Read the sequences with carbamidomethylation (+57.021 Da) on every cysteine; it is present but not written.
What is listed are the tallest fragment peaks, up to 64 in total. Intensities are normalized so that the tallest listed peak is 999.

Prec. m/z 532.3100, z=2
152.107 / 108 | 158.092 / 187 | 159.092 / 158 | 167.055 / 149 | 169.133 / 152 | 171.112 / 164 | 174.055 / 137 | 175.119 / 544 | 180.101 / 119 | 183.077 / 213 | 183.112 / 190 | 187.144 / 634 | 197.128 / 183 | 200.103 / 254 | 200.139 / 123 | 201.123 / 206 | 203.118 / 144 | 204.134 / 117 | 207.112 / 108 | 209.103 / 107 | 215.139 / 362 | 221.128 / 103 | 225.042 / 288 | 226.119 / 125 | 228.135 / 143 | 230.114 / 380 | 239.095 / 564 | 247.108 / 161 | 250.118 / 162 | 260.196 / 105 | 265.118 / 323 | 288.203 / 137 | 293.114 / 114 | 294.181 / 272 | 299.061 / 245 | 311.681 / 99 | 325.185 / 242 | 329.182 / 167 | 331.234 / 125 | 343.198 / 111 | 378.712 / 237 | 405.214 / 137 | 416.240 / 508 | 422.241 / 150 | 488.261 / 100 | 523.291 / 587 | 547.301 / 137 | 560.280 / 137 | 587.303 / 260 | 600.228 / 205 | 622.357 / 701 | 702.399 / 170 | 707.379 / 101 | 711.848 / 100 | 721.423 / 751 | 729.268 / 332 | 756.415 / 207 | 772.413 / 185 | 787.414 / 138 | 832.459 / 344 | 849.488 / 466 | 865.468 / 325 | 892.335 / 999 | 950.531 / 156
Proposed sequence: LTQVVTQFK
Reliability: 99%
Elemental formula: C49H82N12O14; Matched intensity: 37%; Bonds covered: 7 of 8; Measured neutral mass: 1062.605 Da
Fragment matches:
a2	187.144
b2-18	197.128
b2	215.139
y2	294.181
y5^2	311.681
b3-18	325.185
int TQV	329.182
b3	343.198
y3-17	405.214
y7-18^2	416.240
y3	422.241
y4	523.291
y5	622.357
y6	721.423
y7-17	832.459
y7	849.488
y8	950.531

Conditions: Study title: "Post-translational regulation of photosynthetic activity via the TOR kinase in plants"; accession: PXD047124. The specimen is from Nicotiana benthamiana. Experimental condition: material: leaf; treatment: biotin labelling; time: 30 min; extract: streptavidin enrichment of biotinylated proteins. Protease for the digest: trypsin. Instrument: Q Exactive; fragmentation: HCD.